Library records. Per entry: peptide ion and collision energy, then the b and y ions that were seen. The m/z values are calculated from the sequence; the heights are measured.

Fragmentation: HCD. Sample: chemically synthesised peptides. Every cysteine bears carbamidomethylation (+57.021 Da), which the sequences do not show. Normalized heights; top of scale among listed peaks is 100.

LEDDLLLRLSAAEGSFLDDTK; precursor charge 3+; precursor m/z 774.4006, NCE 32
147.113 | 25 [y1]
243.134 | 65 [b2]
248.160 | 54 [y2]
358.161 | 12 [b3]
363.187 | 24 [y3]
473.188 | 15 [b4]
478.214 | 22 [y4]
591.298 | 30 [y5]
738.367 | 17 [y6]
811.923 | 30 [y15^2]
812.440 | 36 [b7]
825.399 | 11 [y7]
868.465 | 39 [y16^2]
882.420 | 40 [y8]
925.007 | 17 [y17^2]
982.520 | 19 [y18^2]
1011.463 | 14 [y9]
1040.034 | 100 [y19^2]
1082.500 | 18 [y10]
1104.555 | 36 [y20^2]
1239.694 | 12 [b11]

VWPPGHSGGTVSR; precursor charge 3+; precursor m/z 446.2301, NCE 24
175.119 | 2 [y1]
262.151 | 2 [y2]
286.155 | 12 [b2]
400.704 | 2 [y8^2]
477.741 | 12 [y10^2]
526.268 | 100 [y11^2]
576.310 | 2 [y6]
619.307 | 1 [y12^2]
663.342 | 2 [y7]

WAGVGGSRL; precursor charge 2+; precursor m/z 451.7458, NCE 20
132.102 | 1 [y1]
258.124 | 50 [b2]
288.203 | 1 [y2]
294.677 | 1 [y6^2]
315.145 | 17 [b3]
323.188 | 1 [y7^2]
358.706 | 1 [y8^2]
375.235 | 1 [y3]
414.214 | 18 [b4]
432.257 | 8 [y4]
471.235 | 2 [b5]
489.278 | 70 [y5]
528.257 | 1 [b6]
588.346 | 12 [y6]
645.368 | 100 [y7]
716.405 | 24 [y8]

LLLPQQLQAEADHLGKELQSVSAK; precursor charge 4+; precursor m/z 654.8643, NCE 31
147.113 | 5 [y1]
218.150 | 4 [y2]
227.175 | 100 [b2]
305.182 | 11 [y3]
340.259 | 10 [b3]
366.716 | 1 [y7^2]
404.250 | 2 [y4]
432.914 | 4 [y12^3]
491.282 | 7 [y5]
494.935 | 2 [y14^3]
523.796 | 3 [y10^2]
537.949 | 1 [y15^3]
561.628 | 2 [y16^3]
580.338 | 8 [y11^2]
604.315 | 2 [y17^3]
619.341 | 7 [y6]
642.009 | 3 [y18^3]
648.867 | 14 [y12^2]
684.695 | 2 [y19^3]
693.429 | 2 [b6]
706.381 | 4 [y13^2]
709.392 | 1 [b19^3]
727.382 | 3 [y20^3]
732.425 | 5 [y7]
741.899 | 9 [y14^2]
759.733 | 91 [y21^3]
797.427 | 18 [y22^3]
806.420 | 12 [y15^2]
841.939 | 24 [y16^2]
861.468 | 6 [y8]
905.968 | 15 [y17^2]
962.510 | 16 [y18^2]
989.563 | 2 [y9]
1026.540 | 20 [y19^2]
1046.584 | 14 [y10]
1090.569 | 5 [y20^2]
1139.095 | 2 [y21^2]
1159.668 | 4 [y11]
1195.637 | 1 [y22^2]
1296.727 | 2 [y12]